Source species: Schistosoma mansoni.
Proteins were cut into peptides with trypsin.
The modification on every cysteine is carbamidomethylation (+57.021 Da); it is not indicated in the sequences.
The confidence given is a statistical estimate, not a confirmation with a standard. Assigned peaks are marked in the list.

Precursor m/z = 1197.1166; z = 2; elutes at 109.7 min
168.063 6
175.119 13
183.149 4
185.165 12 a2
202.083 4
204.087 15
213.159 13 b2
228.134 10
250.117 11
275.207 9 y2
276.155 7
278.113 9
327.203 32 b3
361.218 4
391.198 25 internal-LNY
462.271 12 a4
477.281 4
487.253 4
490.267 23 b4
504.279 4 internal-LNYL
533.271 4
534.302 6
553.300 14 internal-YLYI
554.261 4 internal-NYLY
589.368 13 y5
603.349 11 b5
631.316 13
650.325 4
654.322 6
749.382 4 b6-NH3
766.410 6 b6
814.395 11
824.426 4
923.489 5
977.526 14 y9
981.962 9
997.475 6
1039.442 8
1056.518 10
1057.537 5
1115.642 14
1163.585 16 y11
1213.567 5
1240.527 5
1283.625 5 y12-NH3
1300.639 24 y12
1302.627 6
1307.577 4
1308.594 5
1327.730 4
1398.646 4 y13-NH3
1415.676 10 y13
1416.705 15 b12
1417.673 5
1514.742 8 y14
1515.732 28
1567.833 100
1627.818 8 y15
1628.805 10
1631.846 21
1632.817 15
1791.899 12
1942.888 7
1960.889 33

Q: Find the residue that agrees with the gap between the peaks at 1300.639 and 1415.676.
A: The distance between the peaks is 115.037, which fits the residue mass of aspartate (D), 115.027.

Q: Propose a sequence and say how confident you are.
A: VLNYLYIVDHGEATTDSNLKK
Estimated confidence: 0.99
Close rivals: none

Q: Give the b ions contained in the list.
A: b2, b3, b4, b5, b6 and b12.

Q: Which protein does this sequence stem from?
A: Rab GTPase domain-containing protein (A0A3Q0KDD7), residues 8 to 28.

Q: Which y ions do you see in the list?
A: y2, y5, y9, y11, y12, y13, y14 and y15.